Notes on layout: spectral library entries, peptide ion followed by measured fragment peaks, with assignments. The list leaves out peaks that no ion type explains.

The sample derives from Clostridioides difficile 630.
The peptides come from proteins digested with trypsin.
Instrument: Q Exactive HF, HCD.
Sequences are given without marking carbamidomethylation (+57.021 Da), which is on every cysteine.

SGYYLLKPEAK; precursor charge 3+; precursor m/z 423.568
136.076 : 100 immonium Y, 444.246 : 39 y(4), 129.103 : 33 y(1)-H2O, 218.150 : 18 y(2), 685.425 : 16 y(6), 299.139 : 16 YY-CO internal,
249.160 : 13 YL-CO internal, 193.097 : 13 GY-CO internal, 572.341 : 12 y(5), 798.509 : 12 y(7), 117.066 : 11 a(2), 145.061 : 8 b(2),
384.155 : 7 GYY internal, 147.113 : 7 y(1), 327.134 : 7 YY internal, 298.140 : 7 PEA internal, 277.155 : 7 YL internal, 481.290 : 6 y(8)(2+),
130.087 : 6 y(1)-NH3, 102.055 : 6 immonium E, 227.103 : 6 PE internal, 426.235 : 6 y(4)-H2O, 308.124 : 5 b(3), 961.573 : 4 y(8),
242.186 : 4 LK internal, 221.092 : 4 GY internal, 399.757 : 4 y(7)(2+), 199.180 : 3 LL-CO internal, 554.329 : 3 y(5)-H2O, 200.140 : 3 y(2)-H2O,
329.183 : 3 y(3)-H2O, 440.221 : 2 YYL internal, 199.108 : 2 PE-CO internal, 591.332 : 2 y(10)(2+), 355.200 : 2 KPE internal, 290.114 : 2 b(3)-H2O,
343.216 : 2 y(6)(2+), 201.123 : 2 y(2)-NH3, 497.241 : 2 GYYL internal, 390.239 : 2 YLL internal, 347.194 : 2 y(3), 667.413 : 1 y(6)-H2O,
222.626 : 1 y(4)(2+), 227.175 : 1 LL internal, 337.189 : 1 KPE-H2O internal, 226.156 : 1 KP internal
Reliability: 0.99

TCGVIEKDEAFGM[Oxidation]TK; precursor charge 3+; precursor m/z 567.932
129.103 : 100 y(1)-H2O, 262.086 : 55 b(2), 914.392 : 45 y(8), 452.219 : 42 y(4), 599.286 : 40 y(5), 850.395 : 39 y(8)-CH4SO,
688.859 : 36 y(13)-CH4SO(2+), 317.128 : 35 CGV internal, 319.108 : 33 b(3), 670.321 : 32 y(6), 720.854 : 29 y(13)(2+), 535.288 : 26 y(5)-CH4SO,
642.815 : 26 y(11)(2+), 521.749 : 24 y(9)(2+), 248.160 : 24 y(2), 978.487 : 23 y(9)-CH4SO, 1042.494 : 22 y(9), 388.220 : 21 y(4)-CH4SO,
234.091 : 21 a(2), 606.325 : 21 y(6)-CH4SO, 120.080 : 20 immonium F, 147.113 : 19 y(1), 799.363 : 18 y(7), 1107.536 : 18 y(10)-CH4SO,
1171.531 : 17 y(10), 270.182 : 17 GVI internal, 130.086 : 17 y(1)-NH3, 390.183 : 16 a(4), 735.367 : 15 y(7)-CH4SO, 133.043 : 12 immonium C(cam),
610.811 : 12 y(11)-CH4SO(2+), 373.173 : 10 EKD internal, 418.177 : 10 b(4), 781.353 : 9 y(7)-H2O, 586.268 : 6 y(10)(2+), 489.746 : 6 y(9)-CH4SO(2+),
896.382 : 5 y(8)-H2O, 102.055 : 5 immonium E, 577.261 : 5 y(10)-H2O(2+)
Reliability: 0.99

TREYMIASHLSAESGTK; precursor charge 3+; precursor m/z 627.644
110.072 : 100 immonium H, 679.327 : 63 y(7), 952.458 : 59 b(8), 792.412 : 47 y(8), 147.113 : 32 y(1), 129.103 : 31 y(1)-H2O,
681.305 : 31 b(5), 934.446 : 25 b(8)-H2O, 392.214 : 25 y(4), 865.424 : 25 b(7), 794.388 : 21 b(6), 545.262 : 19 b(9)(2+),
465.240 : 17 y(9)(2+), 130.087 : 16 y(1)-NH3, 536.257 : 15 b(9)-H2O(2+), 924.461 : 13 a(8), 592.296 : 11 y(6), 601.805 : 10 b(10)(2+),
136.076 : 10 immonium Y, 225.098 : 10 SH internal, 661.320 : 9 y(7)-H2O, 645.320 : 9 b(11)(2+), 745.359 : 9 b(13)(2+), 1016.504 : 9 y(10),
1089.525 : 8 b(9), 929.471 : 8 y(9), 197.104 : 7 SH-CO internal, 305.183 : 7 y(3), 248.162 : 7 y(2), 621.641 : 7 precursor-H2O(3+),
521.257 : 7 y(5), 837.430 : 7 a(7), 774.396 : 6 y(8)-H2O, 672.333 : 6 b(12)-H2O(2+) M+1, 636.315 : 6 b(11)-H2O(2+), 766.388 : 6 a(6),
550.264 : 6 b(4), 508.752 : 6 y(10)(2+), 338.181 : 6 SHL internal, 671.834 : 5 b(12)-H2O(2+), 653.305 : 5 a(5), 251.150 : 5 HL internal,
808.382 : 5 b(15)-H2O(2+), 223.155 : 5 HL-CO internal, 1087.547 : 4 y(11), 374.203 : 4 y(4)-H2O, 241.130 : 4 b(2)-NH3
Reliability: 0.99

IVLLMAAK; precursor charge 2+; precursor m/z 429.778
185.165 : 100 a(2), 646.396 : 77 y(6), 420.228 : 32 y(4), 213.160 : 32 b(2), 289.186 : 25 y(3), 745.465 : 22 y(7),
533.312 : 19 y(5), 227.176 : 18 LL internal, 218.150 : 18 y(2), 199.180 : 13 LL-CO internal, 129.102 : 12 y(1)-H2O, 358.216 : 11 LLM internal,
316.170 : 10 LMA internal, 147.113 : 10 y(1), 387.204 : 9 LMAA internal, 274.122 : 8 MAA internal, 130.086 : 7 y(1)-NH3, 200.140 : 6 y(2)-H2O,
326.245 : 6 b(3), 203.086 : 4 MA internal, 245.131 : 4 LM internal, 217.137 : 2 LM-CO internal, 104.054 : 2 immonium M, 201.124 : 1 y(2)-NH3
Reliability: 0.99

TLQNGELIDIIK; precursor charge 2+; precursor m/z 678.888
187.145 : 100 a(2), 129.102 : 45 y(1)-H2O, 147.113 : 30 y(1), 215.140 : 27 b(2), 101.071 : 26 immonium Q, 488.306 : 25 y(4),
1014.581 : 21 y(9), 260.198 : 19 y(2), 130.087 : 18 y(1)-NH3, 1125.623 : 14 y(10)-NH3, 900.544 : 13 y(8), 601.392 : 9 y(5),
714.477 : 8 y(6), 373.283 : 8 y(3), 199.181 : 8 LI-CO internal, 625.291 : 7 b(6)-H2O, 242.185 : 7 y(2)-H2O, 562.816 : 7 y(10)-H2O(2+),
227.174 : 7 LI internal
Reliability: 0.99